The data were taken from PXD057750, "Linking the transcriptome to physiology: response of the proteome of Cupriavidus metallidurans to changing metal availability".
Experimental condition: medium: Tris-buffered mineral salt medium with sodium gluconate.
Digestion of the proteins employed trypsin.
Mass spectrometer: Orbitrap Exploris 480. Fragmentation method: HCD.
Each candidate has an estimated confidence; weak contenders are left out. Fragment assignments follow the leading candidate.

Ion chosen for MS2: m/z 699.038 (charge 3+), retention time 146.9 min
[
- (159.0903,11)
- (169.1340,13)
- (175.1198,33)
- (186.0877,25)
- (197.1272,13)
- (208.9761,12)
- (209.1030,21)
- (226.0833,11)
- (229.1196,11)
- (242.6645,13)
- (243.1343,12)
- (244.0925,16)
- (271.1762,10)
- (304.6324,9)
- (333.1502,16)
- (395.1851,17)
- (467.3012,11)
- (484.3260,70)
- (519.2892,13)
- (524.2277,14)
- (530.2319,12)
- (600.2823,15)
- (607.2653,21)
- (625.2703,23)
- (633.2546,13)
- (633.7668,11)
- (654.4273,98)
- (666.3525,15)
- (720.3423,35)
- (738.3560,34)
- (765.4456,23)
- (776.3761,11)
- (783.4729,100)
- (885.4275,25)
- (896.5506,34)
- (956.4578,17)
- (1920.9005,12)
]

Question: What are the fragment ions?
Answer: 159.0903 W immonium, 169.1340 int(PV-CO), 175.1198 y1, 186.0877 int(AN), 197.1272 int(PV), 209.1030 b2, 226.0833 int(NE-H2O), 242.6645 y4++, 243.1343 int(EL), 244.0925 int(NE), 271.1762 y2-NH3, 395.1851 b3, 467.3012 y4-NH3, 484.3260 y4, 524.2277 b4, 600.2823 b10++, 607.2653 b5-H2O, 625.2703 b5, 654.4273 y6, 720.3423 b6-H2O, 738.3560 b6, 783.4729 y7, 885.4275 b7, 896.5506 y8, 956.4578 b8

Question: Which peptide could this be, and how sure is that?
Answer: AHWETIFANELEGLPVLR (0.99)

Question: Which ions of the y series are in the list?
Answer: y1, y4, y6, y7 and y8.

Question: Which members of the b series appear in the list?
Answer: b2, b3, b4, b5, b6, b7, b8 and b10.

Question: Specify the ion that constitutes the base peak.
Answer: The signal at m/z 783.4729 is annotated y7: the last 7 residues (EGLPVLR), charge 1+.

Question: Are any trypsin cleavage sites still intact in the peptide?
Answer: The peptide contains none.